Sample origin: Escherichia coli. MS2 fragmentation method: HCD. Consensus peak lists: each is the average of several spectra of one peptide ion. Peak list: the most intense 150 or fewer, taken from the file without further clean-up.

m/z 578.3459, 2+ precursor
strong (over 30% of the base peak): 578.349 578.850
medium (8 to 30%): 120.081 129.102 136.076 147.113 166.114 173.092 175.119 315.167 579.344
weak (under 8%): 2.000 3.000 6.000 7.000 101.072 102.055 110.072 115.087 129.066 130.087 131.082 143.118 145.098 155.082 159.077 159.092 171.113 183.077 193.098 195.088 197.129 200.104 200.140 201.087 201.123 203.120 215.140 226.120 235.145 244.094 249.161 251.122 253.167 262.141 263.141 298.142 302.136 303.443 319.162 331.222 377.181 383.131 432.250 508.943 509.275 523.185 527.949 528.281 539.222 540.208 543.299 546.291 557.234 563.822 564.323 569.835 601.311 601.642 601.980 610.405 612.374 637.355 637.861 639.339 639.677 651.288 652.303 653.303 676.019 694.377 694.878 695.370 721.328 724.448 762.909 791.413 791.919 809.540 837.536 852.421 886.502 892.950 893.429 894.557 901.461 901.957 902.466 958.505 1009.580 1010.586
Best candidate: LRAGVLNLGDK
Confidence: confident, 99%
Also possible: none
From protein: Colicin I receptor (cirA, P17315)
Protein positions: 629-639
Residues the ladder does not order: L1-R2, A3-V5
Fragment assignments:
m/z 147.113: y1+
m/z 262.141: y2+
m/z 319.162: y3+
m/z 432.250: y4+
m/z 546.291: y5+
m/z 886.502: y9+
m/z 249.161: b5++
m/z 610.405: b6+
m/z 724.448: b7+
m/z 837.536: b8+
m/z 894.557: b9+
m/z 1009.580: b10+
m/z 129.102: y1-H2O+
m/z 130.087: y1-NH3+
m/z 302.136: y3-NH3+
m/z 528.281: y5-H2O+
m/z 253.167: b2-NH3+
m/z 809.540: a8+
m/z 569.835: prec-NH3++
m/z 578.349: prec++
m/z 578.850: prec++ isotope
m/z 579.344: prec++ 2nd isotope
m/z 1010.586: b10+ isotope